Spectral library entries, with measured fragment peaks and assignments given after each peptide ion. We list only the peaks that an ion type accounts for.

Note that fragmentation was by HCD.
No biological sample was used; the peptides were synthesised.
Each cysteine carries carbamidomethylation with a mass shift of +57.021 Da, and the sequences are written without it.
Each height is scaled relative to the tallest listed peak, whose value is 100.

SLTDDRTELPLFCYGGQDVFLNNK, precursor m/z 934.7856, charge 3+
120.081(31) [Imm-F]
129.102(8) [y1-H2O]
133.043(11) [Imm-C(cam)]
136.076(18) [Imm-Y]
147.112(4) [y1]
173.129(15) [a2]
183.149(13) [int LP-CO]
201.122(8) [b2]
211.144(20) [int LP]
261.156(23) [y2]
308.106(8) [int FC]
358.171(7) [y3-NH3]
375.198(35) [y3]
381.123(6) [int CYG]
488.282(32) [y4]
516.251(6) [b9²⁺]
518.243(7) [int PLFC]
555.776(6) [b10-H2O²⁺]
564.780(33) [b10²⁺]
618.321(4) [y5-NH3]
621.324(13) [b11²⁺]
635.350(42) [y5]
694.857(8) [b12²⁺]
695.357(9) [b12²⁺ M+1]
734.421(14) [y6]
774.866(7) [b13²⁺]
849.447(19) [y7]
886.418(10) [y15²⁺]
918.412(33) [b8]
960.481(4) [y8-NH3]
977.500(5) [y8]
1013.490(6) [b9-H2O]
1031.500(100) [b9]
1034.527(20) [y9]
1074.522(5) [y10-NH3]
1091.548(52) [y10]
1213.634(9) [a11]
1241.636(43) [b11]
1254.611(29) [y11]
1360.717(8) [a12]
1388.705(26) [b12]
1414.647(21) [y12]
1548.730(8) [b13]
1561.710(6) [y13]
Confidence: near certain, 99%